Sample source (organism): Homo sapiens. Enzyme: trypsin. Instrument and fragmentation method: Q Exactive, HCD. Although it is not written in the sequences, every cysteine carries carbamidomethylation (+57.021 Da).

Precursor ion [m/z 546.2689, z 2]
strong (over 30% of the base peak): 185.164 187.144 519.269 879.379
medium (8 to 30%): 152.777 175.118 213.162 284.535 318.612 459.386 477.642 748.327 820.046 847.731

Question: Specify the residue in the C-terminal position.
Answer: It is arginine (R).

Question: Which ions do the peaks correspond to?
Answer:
175.118	y1+
185.164	a2+
213.162	b2+
519.269	y4+
748.327	y6+
879.379	y7+

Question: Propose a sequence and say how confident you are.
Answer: VLMNDWSAR (firm, 99%)

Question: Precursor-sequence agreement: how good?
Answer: Calculation gives m/z 546.2688, hence an error of +0.3 ppm.